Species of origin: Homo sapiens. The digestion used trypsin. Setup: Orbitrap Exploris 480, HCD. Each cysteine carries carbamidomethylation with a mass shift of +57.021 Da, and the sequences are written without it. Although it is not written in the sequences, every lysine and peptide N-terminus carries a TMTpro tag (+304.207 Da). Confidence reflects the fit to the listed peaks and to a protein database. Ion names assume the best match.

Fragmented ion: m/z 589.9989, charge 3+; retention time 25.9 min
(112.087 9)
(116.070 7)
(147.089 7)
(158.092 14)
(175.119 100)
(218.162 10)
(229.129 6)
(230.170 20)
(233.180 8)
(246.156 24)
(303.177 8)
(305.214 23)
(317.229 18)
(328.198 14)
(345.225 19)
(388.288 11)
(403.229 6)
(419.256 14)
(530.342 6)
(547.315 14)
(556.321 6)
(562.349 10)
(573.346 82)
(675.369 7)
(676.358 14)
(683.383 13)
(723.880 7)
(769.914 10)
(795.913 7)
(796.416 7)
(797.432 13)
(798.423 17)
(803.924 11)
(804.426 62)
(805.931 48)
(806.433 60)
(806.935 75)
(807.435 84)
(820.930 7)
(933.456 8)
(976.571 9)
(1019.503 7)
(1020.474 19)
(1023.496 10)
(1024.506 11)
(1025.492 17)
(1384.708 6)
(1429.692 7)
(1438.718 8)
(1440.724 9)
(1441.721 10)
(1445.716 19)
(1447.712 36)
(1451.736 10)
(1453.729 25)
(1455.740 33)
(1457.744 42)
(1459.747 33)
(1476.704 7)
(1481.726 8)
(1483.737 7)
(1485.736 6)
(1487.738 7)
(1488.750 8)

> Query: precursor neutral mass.
From (m/z − 1.00728) × 3 we get 1766.975 Da.

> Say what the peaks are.
112.087 (Imm-R-NH3) | 158.092 (y1-NH3+) | 175.119 (y1+) | 305.214 (tag ion) | 403.229 (y3+) | 419.256 (b1+) | 547.315 (b2+) | 675.369 (y8++) | 676.358 (b3+) | 683.383 (b6++) | 797.432 (b8++) | 933.456 (b5+)

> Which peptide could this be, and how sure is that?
{"NQEQEKVER": "high, 99%"}

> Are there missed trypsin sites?
Total missed: 1 (after K6).

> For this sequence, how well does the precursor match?
The m/z should be 589.9997 in theory, so the error is -1.3 ppm.

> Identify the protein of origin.
Eukaryotic translation initiation factor 3 subunit C-like protein (EIF3CL, B5ME19), residues 660 to 668; number of other genes with the same peptide: 1.